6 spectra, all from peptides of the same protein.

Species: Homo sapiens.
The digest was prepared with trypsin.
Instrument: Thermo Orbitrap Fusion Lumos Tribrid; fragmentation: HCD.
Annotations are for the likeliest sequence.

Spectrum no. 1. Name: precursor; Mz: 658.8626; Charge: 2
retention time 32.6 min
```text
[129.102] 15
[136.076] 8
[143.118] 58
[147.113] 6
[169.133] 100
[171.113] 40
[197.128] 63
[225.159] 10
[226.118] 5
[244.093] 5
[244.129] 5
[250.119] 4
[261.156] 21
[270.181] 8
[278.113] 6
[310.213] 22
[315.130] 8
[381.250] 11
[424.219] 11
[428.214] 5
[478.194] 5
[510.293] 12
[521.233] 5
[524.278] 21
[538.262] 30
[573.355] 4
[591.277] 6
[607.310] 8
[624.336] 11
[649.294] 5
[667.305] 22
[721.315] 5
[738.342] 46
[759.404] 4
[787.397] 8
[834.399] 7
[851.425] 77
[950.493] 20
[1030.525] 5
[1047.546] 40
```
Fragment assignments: 129.10 (y1-18), 136.08 (imm(Y)), 143.12 (a2), 147.11 (y1), 169.13 (int. VP-28), 171.11 (b2), 197.13 (int. VP), 244.09 (int. EN), 244.13 (y2-17), 250.12 (int. NY-28), 261.16 (y2), 270.18 (b3), 278.11 (int. NY), 310.21 (int. LVP), 315.13 (int. AEN), 381.25 (int. PVLA), 424.22 (y3), 428.21 (int. LAEN), 478.19 (int. AENY), 510.29 (int. PVLAE), 521.23 (y4-17), 524.28 (y9^2+), 538.26 (y4), 624.34 (int. PVLAEN), 649.29 (y5-18), 667.31 (y5), 721.32 (y6-17), 738.34 (y6), 834.40 (y7-17), 851.43 (y7), 950.49 (y8), 1030.53 (y9-17), 1047.55 (y9)
Putative IDs:
- GLVPVLAENYNK	99%

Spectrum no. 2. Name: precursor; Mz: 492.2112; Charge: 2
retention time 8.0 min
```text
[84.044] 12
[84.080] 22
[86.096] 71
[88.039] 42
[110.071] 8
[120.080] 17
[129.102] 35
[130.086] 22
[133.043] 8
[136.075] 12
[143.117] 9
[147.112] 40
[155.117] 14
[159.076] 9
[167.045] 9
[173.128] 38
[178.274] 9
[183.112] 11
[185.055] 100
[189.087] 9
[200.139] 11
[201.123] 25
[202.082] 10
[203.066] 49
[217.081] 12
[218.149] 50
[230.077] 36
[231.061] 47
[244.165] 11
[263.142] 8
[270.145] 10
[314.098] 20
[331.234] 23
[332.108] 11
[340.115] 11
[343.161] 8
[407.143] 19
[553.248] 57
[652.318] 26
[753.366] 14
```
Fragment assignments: 84.08 (imm(K-17)), 86.10 (imm(L/I)), 88.04 (a1), 129.10 (y1-18), 130.09 (y1-17), 147.11 (y1), 189.09 (int. DT-28), 200.14 (y2-18), 201.12 (y2-17), 203.07 (a2), 217.08 (int. DT), 218.15 (y2), 231.06 (b2), 314.10 (b3-18), 331.23 (y3), 332.11 (b3), 407.14 (int. C[+119.0041]LA), 553.25 (y4), 652.32 (y5), 753.37 (y6)
Putative IDs:
- DDTVC[+119.0041]LAK	90%

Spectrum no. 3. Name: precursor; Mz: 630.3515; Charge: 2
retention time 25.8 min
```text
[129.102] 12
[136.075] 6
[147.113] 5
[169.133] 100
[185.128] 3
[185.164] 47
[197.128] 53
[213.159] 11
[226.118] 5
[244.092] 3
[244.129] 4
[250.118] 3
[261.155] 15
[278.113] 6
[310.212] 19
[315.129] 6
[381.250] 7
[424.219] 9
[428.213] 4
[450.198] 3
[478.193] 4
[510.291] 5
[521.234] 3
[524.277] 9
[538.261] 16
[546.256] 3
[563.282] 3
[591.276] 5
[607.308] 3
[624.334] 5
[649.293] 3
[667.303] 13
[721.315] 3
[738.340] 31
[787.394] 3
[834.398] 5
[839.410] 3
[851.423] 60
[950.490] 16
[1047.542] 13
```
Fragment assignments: 129.10 (y1-18), 136.08 (imm(Y)), 147.11 (y1), 169.13 (int. VP-28), 185.13 (int. LA), 185.16 (a2), 197.13 (int. VP), 213.16 (b2), 244.09 (int. EN), 244.13 (y2-17), 250.12 (int. NY-28), 261.16 (y2), 278.11 (int. NY), 310.21 (b3), 315.13 (int. AEN), 381.25 (int. PVLA), 424.22 (y3), 428.21 (int. LAEN), 478.19 (int. AENY), 510.29 (int. PVLAE), 521.23 (y4-17), 524.28 (y9^2+), 538.26 (y4), 624.33 (int. PVLAEN), 649.29 (y5-18), 667.30 (y5), 721.32 (y6-17), 738.34 (y6), 834.40 (y7-17), 851.42 (y7), 950.49 (y8), 1047.54 (y9)
Putative IDs:
- LVPVLAENYNK	99%

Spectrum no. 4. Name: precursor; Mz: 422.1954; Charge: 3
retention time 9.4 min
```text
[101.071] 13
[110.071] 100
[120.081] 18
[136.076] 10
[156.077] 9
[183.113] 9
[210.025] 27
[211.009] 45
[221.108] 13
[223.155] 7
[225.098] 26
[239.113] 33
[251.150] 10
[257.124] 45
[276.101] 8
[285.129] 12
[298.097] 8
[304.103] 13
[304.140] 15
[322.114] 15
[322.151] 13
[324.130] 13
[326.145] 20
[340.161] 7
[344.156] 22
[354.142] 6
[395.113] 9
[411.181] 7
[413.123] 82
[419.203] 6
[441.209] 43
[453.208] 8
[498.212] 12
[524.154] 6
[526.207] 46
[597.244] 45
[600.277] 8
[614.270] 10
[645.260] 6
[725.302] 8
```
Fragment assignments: 101.07 (imm(Q)), 110.07 (imm(H)), 221.11 (y4^2+), 223.16 (int. HL-28), 225.10 (int. SH), 239.11 (y2-18), 251.15 (int. HL), 257.12 (y2), 298.10 (int. C[+57.0215]H), 304.14 (int. PSH-18), 322.15 (int. PSH), 326.15 (y3-18), 344.16 (y3), 395.11 (b3-18), 411.18 (int. C[+57.0215]HL), 413.12 (b3), 441.21 (y4), 498.21 (a4), 526.21 (b4), 597.24 (b5), 725.30 (b6)
Putative IDs:
- DC[+57.0215]HLAQVPSHT	99%

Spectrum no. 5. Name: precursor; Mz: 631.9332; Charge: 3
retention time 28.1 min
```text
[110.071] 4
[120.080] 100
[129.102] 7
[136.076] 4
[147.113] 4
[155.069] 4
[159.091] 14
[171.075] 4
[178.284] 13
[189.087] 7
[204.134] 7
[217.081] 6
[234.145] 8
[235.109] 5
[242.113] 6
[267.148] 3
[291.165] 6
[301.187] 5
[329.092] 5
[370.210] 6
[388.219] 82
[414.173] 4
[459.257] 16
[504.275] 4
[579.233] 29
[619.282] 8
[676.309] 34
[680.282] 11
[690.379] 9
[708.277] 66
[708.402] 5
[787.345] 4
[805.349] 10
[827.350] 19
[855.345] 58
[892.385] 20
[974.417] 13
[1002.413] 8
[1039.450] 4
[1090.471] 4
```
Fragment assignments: 120.08 (imm(F)), 129.10 (y1-18), 147.11 (y1), 189.09 (int. SE-28), 217.08 (int. SE), 234.15 (y2), 235.11 (int. FS), 242.11 (int. PGS), 291.17 (y3), 370.21 (y4-18), 388.22 (y4), 459.26 (y5), 579.23 (b4), 619.28 (y6), 676.31 (y7), 680.28 (a5), 708.28 (b5), 787.35 (y8-18), 805.35 (y8), 827.35 (a6), 855.35 (b6), 892.39 (y9), 974.42 (a7), 1002.41 (b7), 1039.45 (y10)
Putative IDs:
- C[+57.0215]RFDEFFSEGC[+57.0215]APGSK	99%

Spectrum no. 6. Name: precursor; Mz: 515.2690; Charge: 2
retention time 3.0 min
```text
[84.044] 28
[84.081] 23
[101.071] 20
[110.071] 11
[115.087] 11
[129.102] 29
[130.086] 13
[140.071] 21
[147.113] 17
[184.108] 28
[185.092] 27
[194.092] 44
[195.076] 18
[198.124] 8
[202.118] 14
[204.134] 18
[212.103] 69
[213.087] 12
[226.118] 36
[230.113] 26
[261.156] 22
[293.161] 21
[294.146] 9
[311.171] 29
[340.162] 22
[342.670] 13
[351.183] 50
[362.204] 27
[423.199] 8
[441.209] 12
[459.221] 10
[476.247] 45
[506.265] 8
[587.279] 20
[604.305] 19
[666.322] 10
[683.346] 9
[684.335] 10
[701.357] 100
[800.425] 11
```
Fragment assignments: 84.04 (imm(Q-17)), 84.08 (imm(K-17)), 101.07 (a1), 129.10 (y1-18), 130.09 (y1-17), 147.11 (y1), 198.12 (int. PQ-28), 202.12 (a2), 204.13 (y2), 212.10 (b2-18), 213.09 (b2-17), 226.12 (int. PQ), 230.11 (b2), 261.16 (y3), 294.15 (y6-17^2+), 311.17 (b3-18), 340.16 (int. PQN), 342.67 (y7-17^2+), 351.18 (y7^2+), 362.20 (y4), 441.21 (int. PQNT), 459.22 (y5-17), 476.25 (y5), 506.27 (prec-18^2+), 587.28 (y6-17), 604.31 (y6), 683.35 (y7-18), 684.34 (y7-17), 701.36 (y7), 800.43 (y8)
Putative IDs:
- QTVPQNTGGK	99%

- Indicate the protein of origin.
  Serotransferrin (TF, P02787).

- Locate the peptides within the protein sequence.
  DCHLAQVPSHT (259-269), GLVPVLAENYNK (422-433), LVPVLAENYNK (423-433), CRFDEFFSEGCAPGSK (493-508), QTVPQNTGGK (555-564), DDTVCLAK (652-659).

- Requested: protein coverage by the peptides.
  Coverage = 57/698 residues = 8%.